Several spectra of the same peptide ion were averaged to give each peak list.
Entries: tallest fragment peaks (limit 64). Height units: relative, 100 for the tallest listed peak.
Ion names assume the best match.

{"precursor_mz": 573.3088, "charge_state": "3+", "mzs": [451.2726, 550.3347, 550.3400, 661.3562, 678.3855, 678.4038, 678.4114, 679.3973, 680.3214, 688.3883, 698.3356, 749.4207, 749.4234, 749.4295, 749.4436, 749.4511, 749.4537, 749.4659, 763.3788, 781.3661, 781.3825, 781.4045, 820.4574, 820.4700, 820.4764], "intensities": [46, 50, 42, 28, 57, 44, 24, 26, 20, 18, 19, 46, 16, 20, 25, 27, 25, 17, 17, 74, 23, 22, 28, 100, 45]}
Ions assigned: y3 (451.2726), y4 (550.3347), y5 (678.3855), y6 (749.4295), y7 (820.4700), b7 (698.3356), y5-NH3 (661.3562), b7-H2O (680.3214), b8-H2O (781.3661), y5 isotope (679.3973)
ID: LGATPEETVAAQVLYR
Assignment confidence: high
PTMs: none

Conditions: Origin (species): Zea mays. Acquired with CID fragmentation.